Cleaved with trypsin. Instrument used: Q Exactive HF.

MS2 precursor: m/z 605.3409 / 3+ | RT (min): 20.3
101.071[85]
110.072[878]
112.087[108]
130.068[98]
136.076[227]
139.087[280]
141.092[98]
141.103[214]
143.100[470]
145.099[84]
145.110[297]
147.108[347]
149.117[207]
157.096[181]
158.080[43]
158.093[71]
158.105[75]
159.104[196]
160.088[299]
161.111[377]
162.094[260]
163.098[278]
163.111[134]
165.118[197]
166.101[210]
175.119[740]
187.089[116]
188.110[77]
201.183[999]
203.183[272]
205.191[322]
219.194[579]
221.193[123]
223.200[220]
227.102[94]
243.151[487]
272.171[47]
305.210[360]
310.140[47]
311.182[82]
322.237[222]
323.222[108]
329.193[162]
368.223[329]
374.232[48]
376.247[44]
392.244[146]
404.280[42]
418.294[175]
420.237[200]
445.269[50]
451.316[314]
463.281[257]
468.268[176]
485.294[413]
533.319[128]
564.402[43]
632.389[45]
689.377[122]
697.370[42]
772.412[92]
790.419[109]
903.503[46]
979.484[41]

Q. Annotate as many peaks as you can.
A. y1 at 175.12, y4^2 at 243.15, y4 at 485.29, cleaved tag at 305.21, b2 at 463.28, y4-17 at 468.27, b1 at 392.24, b4 at 689.38, b5 at 790.42, immonium R-17 at 112.09, b5-18 at 772.41, PGR internal at 311.18, y1-17 at 158.09, b2-18 at 445.27, PDP internal at 310.14, b6 at 903.50, y6 at 697.37

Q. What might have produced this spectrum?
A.
  (itraq8)-SAPETLTLPDPGRR (confidence 0.99)